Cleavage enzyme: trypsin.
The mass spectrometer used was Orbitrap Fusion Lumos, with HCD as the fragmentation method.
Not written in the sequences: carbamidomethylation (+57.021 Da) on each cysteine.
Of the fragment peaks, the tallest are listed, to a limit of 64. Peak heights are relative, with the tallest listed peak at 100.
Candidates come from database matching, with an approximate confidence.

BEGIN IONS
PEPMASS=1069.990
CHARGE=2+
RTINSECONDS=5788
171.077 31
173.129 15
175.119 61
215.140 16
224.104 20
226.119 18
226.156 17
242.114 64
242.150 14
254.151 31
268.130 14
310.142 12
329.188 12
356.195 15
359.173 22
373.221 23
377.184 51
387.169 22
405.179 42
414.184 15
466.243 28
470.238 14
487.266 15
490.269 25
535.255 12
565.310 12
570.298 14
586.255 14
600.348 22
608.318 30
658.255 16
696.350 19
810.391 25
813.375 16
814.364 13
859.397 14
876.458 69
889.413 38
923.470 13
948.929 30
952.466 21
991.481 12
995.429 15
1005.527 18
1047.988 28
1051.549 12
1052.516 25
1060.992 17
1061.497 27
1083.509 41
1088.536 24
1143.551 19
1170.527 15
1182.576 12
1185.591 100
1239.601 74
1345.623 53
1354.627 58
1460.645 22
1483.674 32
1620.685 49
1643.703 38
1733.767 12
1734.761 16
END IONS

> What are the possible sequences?
1) EIPGVCEN(deam)GVCINMVGSFR: 99%

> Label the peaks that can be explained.
y11	1239.601
y1	175.119
y12	1354.627
y9	1083.509
y14	1643.703
y13	1483.674
int(PGV)	254.151
y17++	948.929
y4	466.243
parent-H2O++ M+1	1061.497
y7	810.391
int(INM)	359.173
y6	696.350
parent-H2O++	1060.992
int(PGVCEN(deam))	658.255
a2	215.140
int(PGVC)	414.184
y8	923.470
y10	1182.576
y5	565.310

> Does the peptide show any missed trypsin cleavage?
No, none.

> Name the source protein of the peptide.
Fibrillin-1 (FBN1, P35555), residues 1772 to 1790.

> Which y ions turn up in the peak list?
y1, y4, y5, y6, y7, y8, y9, y10, y11, y12, y13, y14 and y17.

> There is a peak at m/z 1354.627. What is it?
The m/z 1354.627 peak is y12, meaning the last 12 residues (NGVCINMVGSFR), charge 1+.